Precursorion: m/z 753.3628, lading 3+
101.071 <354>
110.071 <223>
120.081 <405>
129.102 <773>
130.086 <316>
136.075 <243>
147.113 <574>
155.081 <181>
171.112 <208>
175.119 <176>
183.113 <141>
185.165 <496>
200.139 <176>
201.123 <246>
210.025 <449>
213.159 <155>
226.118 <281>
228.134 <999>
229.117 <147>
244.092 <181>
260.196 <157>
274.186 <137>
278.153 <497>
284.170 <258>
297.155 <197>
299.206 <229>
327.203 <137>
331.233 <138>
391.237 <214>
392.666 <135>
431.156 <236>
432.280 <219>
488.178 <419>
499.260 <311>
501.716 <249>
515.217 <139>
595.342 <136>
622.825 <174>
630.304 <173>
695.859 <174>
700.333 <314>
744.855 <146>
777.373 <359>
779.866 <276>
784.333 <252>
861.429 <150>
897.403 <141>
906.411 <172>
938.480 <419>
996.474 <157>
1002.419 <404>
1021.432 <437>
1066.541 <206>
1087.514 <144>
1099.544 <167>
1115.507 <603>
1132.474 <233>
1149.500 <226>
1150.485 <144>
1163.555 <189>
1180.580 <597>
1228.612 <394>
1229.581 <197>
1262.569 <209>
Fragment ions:
mz,ion
101.071,Q immonium
110.071,H immonium
120.081,F immonium
129.102,y1-H2O+
130.086,y1-NH3+
147.113,y1+
185.165,a2+
213.159,b2+
284.170,y2+
297.155,int PQA
431.156,int PM[+15.9949]AD
499.260,y4+
630.304,y5+
700.333,b7+
777.373,y6+
779.866,y13++
906.411,y7+
996.474,b10+
1021.432,y8+
1132.474,y9-NH3+
1149.500,y9+
1262.569,y10+
Possible peptides: {"LVGPM[+15.9949]ADPQALQDEFMSQHK": "probable, 90%"}
Mods: oxidation on M5
Formula: C97H152N26O32S2
Calculated mass: 2257.0507 Da
Error: +7.0 ppm
Matched intensity: 39%
Source protein: UspA domain-containing protein (DPMN_121496, A0A9D4GTN8)
Protein positions: 3-22
Order not shown by the fragments: L1-V2, G3-D7, P8-A10, S17-Q18
Apparently also in the isolation window: GGLVNQDDLYTALK (2+, m/z 753.89): b3+ 228.134, y2+ 260.196, b4+ 327.203, y3+ 331.233, y4+ 432.280, y5+ 595.342, y8+ 938.480, y9+ 1066.541, y10+ 1180.580

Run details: Derived from Dreissena rostriformis bugensis. Sample conditions: material: digestive gland. The digestion used trypsin. Spectra from Q Exactive HF-X.